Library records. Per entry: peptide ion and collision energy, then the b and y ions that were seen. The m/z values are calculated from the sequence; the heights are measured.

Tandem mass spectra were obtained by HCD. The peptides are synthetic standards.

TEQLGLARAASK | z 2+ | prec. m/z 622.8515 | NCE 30
147.113,0.29 "y1"
231.098,0.55 "b2"
234.145,0.23 "y2"
359.156,0.63 "b3"
472.240,0.09 "b4"
507.806,0.56 "y10 2+"
532.320,0.06 "y5"
572.328,0.14 "y11 2+"
603.357,0.24 "y6"
716.441,0.13 "y7"
773.463,1.00 "y8"
869.484,0.08 "b8"
886.547,0.55 "y9"
1011.558,0.14 "b10"
1098.590,0.13 "b11"

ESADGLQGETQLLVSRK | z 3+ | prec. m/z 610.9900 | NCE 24
147.113,0.01 "y1"
217.082,0.05 "b2"
245.161,0.01 "y4 2+"
288.119,0.01 "b3"
301.703,0.02 "y5 2+"
303.214,0.01 "y2"
358.245,0.01 "y6 2+"
390.246,0.02 "y3"
403.146,0.01 "b4"
422.274,0.01 "y7 2+"
460.167,0.01 "b5"
472.798,0.03 "y8 2+"
489.314,0.03 "y4"
537.319,0.04 "y9 2+"
565.830,0.76 "y10 2+"
573.251,0.01 "b6"
602.398,0.03 "y5"
629.859,1.00 "y11 2+"
686.401,0.21 "y12 2+"
701.310,0.01 "b7"
714.912,0.64 "y13 2+"
772.426,0.38 "y14 2+"
807.944,0.31 "y15 2+"
851.460,0.07 "y16 2+"
944.589,0.01 "y8"
1130.653,0.01 "y10"

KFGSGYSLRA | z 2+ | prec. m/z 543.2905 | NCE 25
276.171,0.17 "b2"
333.192,0.02 "b3"
359.240,0.02 "y3"
420.224,0.01 "b4"
446.272,0.05 "y4"
479.243,0.05 "y9 2+"
498.767,0.10 "b9 2+"
609.336,0.03 "y5"
640.309,0.02 "b6"
666.357,0.12 "y6"
753.389,0.10 "y7"
810.410,0.88 "y8"
957.479,1.00 "y9"

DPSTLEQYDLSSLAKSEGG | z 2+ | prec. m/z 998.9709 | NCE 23
401.167,0.31 "b4"
477.230,0.88 "y5"
514.251,0.59 "b5"
548.267,0.70 "y6"
643.293,0.86 "b6"
748.384,0.63 "y8"
771.352,0.34 "b7"
835.416,0.92 "y9"
932.944,1.00 "b17 2+"
934.415,0.48 "b8"
941.457,0.37 "y18 2+"
948.500,0.35 "y10"
1049.442,0.35 "b9"
1063.527,0.99 "y11"
1226.590,0.79 "y12"
1354.649,0.62 "y13"
1483.691,0.82 "y14"
1520.712,0.45 "b14"

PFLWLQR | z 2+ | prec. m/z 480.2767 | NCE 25
175.119,0.08 "y1"
245.128,0.66 "b2"
303.178,0.07 "y2"
358.213,0.24 "b3"
358.216,0.24 "y5 2+"
416.262,0.20 "y3"
544.292,0.05 "b4"
602.341,0.55 "y4"
657.376,0.03 "b5"
715.425,1.00 "y5"
785.434,0.03 "b6"
862.493,0.43 "y6"

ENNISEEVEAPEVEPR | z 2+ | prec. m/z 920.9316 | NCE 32
175.119,0.08 "y1"
244.093,0.57 "b2"
272.172,1.00 "y2"
358.136,0.75 "b3"
401.214,0.16 "y3"
471.220,0.15 "b4"
500.283,0.19 "y4"
558.252,0.03 "b5"
629.325,0.04 "y5"
687.294,0.04 "b6"
726.378,0.97 "y6"
797.415,0.69 "y7"
816.337,0.04 "b7"
915.405,0.02 "b8"
926.458,0.65 "y8"
1025.526,0.42 "y9"
1044.448,0.01 "b9"
1154.569,0.33 "y10"
1283.611,0.23 "y11"
1370.643,0.93 "y12"
1483.728,0.06 "y13"
1597.770,0.01 "y14"